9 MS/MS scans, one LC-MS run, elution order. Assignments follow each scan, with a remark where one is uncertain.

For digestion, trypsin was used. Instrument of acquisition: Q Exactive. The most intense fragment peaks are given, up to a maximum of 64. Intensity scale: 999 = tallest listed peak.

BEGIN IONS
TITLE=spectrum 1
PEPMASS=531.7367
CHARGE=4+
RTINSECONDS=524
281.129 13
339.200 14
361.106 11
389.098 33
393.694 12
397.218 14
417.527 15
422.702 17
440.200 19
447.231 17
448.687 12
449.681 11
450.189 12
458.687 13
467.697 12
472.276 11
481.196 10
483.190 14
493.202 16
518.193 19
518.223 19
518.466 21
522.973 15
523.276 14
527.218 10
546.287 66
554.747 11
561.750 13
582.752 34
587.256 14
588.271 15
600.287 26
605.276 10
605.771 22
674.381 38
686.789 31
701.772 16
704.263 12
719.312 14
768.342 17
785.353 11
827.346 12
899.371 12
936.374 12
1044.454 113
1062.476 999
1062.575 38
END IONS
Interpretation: unassigned

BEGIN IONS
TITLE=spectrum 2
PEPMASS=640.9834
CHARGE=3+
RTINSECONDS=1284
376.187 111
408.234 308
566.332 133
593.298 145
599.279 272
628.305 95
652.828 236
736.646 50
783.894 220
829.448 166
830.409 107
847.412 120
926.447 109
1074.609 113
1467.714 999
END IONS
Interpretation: RAEPQGREAPGPAGGGGGGSR
Chance of being right: 90%
Not ruled out: none
Peak annotations: 830.41 = b(19)^2+; 847.41 = y(19)^2+; 926.45 = y(12); 1467.71 = y(17)

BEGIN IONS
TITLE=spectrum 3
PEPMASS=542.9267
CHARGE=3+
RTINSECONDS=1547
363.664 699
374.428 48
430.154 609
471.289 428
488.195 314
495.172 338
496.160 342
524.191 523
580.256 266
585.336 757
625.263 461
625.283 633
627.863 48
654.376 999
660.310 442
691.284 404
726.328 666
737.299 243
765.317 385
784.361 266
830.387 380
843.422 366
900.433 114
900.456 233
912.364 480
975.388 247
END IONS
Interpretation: QHMDITGEENPLNK at M+1
Chance of being right: 80%
Not ruled out: none of these (20%)
Peak annotations: 363.66 = b(6)^2+; 430.15 = GEEN internal; 471.29 = y(4); 495.17 = b(4)-NH3; 585.34 = y(5); 625.28 = b(5); 726.33 = b(6); 843.42 = y(7); 900.43 = y(8)

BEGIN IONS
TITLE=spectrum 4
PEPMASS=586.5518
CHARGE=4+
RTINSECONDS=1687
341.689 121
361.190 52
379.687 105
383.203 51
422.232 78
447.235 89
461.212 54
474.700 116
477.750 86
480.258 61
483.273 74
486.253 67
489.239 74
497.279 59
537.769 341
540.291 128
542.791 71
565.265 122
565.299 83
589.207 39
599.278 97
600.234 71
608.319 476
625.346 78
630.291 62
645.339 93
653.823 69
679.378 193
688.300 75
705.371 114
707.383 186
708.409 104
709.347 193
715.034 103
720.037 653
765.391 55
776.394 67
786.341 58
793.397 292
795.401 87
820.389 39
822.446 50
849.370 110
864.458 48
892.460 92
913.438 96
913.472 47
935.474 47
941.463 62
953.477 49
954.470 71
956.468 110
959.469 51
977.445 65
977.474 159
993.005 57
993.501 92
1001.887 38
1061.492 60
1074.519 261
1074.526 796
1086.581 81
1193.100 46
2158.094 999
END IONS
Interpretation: GQPREPQVYTLPPSREEMTK
Chance of being right: 90%
Not ruled out: none
Peak annotations: 361.19 = y(3)-H2O; 383.20 = PRE internal; 480.26 = PREP internal; 489.24 = y(8)^2+; 537.77 = y(9)^2+; 599.28 = PSREE internal; 608.32 = PREPQ internal; 707.38 = PREPQV internal; 720.04 = y(18)^3+; 793.40 = b(7); 892.46 = b(8); 959.47 = y(8)-H2O; 977.47 = y(8); 1074.53 = y(9); 2158.09 = y(18)

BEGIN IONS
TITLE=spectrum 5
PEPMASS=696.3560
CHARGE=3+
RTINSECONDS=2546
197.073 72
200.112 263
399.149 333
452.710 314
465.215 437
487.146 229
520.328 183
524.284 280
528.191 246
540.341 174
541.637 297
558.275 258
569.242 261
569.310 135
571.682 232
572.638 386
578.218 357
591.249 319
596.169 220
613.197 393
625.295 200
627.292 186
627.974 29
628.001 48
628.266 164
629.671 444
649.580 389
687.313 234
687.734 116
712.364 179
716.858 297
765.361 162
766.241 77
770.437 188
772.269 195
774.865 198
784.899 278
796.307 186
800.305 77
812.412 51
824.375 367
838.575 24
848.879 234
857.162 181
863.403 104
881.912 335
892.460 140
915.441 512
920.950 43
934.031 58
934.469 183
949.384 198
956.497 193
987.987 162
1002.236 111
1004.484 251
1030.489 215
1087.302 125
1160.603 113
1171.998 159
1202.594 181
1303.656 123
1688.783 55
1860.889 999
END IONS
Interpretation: LLVDVDESTLSPEEQKER
Chance of being right: 30%
Not ruled out: none of these (70%)
Peak annotations: 540.34 = b(5); 716.86 = y(12)^2+; 765.36 = y(13)-H2O^2+; 892.46 = b(16)^2+; 915.44 = y(7); 1303.66 = y(11); 1860.89 = y(16)

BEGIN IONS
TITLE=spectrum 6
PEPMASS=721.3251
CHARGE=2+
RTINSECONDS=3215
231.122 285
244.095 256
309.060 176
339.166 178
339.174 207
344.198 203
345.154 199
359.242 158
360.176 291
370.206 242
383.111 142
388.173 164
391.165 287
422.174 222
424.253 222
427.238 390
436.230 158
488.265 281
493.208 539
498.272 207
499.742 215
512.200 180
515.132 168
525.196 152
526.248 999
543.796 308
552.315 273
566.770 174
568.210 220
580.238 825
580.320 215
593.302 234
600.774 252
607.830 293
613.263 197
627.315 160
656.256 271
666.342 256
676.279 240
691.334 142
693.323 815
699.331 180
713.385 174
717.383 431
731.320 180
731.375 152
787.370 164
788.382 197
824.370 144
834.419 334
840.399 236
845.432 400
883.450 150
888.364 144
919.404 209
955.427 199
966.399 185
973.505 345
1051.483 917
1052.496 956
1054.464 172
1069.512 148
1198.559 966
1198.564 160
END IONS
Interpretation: ENFPNFLSAC[+57.0215]DK
Chance of being right: 95%
Not ruled out: none
Peak annotations: 244.10 = b(2); 391.17 = b(3); 422.17 = y(3); 493.21 = y(4); 526.25 = y(9)^2+; 580.24 = y(5); 693.32 = y(6); 731.32 = b(6)-H2O; 840.40 = y(7); 1051.48 = y(9); 1198.56 = y(10)

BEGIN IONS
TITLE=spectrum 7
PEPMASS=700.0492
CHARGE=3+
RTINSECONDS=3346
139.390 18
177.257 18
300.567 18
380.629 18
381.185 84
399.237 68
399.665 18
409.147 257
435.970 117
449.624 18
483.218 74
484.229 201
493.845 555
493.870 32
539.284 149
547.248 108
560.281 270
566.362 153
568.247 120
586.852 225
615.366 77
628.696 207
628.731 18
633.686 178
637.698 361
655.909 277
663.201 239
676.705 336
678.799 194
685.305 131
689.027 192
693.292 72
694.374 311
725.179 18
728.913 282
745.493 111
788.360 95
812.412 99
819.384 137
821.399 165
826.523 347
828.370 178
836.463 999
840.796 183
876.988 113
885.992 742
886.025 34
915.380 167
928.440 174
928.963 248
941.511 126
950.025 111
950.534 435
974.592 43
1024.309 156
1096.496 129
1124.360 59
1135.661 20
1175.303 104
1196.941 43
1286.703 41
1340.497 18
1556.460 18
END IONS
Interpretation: AQQVSQGLDVLTAKVENAAR
Chance of being right: 90%
Not ruled out: none
Peak annotations: 560.28 = y(5); 633.69 = y(18)^3+; 694.37 = parent-NH3^3+; 728.91 = y(14)^2+; 836.46 = y(16)^2+; 876.99 = y(17)-H2O^2+; 885.99 = y(17)^2+; 941.51 = y(9)-H2O; 950.03 = y(18)^2+; 1286.70 = y(12)

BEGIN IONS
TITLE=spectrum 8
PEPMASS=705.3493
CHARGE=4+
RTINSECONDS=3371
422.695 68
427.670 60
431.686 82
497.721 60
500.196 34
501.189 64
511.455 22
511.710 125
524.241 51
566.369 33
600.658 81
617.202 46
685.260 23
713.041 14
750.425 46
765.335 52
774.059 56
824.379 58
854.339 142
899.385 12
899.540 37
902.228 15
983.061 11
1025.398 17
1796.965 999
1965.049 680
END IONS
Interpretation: DFDHHDSPALEVFTEQPPSPLPKSK
Chance of being right: 60%
Not ruled out: none of these (40%)
Peak annotations: 511.71 = b(9)^2+; 1796.97 = y(16); 1965.05 = y(18)

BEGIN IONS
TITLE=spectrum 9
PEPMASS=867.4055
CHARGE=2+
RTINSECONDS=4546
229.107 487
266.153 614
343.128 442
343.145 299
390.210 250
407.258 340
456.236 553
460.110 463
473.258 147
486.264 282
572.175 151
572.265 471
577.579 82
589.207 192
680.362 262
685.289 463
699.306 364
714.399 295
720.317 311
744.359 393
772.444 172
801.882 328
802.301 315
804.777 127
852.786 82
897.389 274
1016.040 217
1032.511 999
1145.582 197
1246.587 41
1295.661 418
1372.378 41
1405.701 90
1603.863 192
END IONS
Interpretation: MDPMNIWDDIITNR
Chance of being right: 85%
Not ruled out: none of these (15%)
Peak annotations: 343.15 = PMN internal; 390.21 = y(3); 486.26 = y(4)-NH3; 572.18 = b(5)-NH3; 589.21 = b(5); 744.36 = y(12)^2+; 801.88 = y(13)^2+; 1032.51 = y(8); 1145.58 = y(9)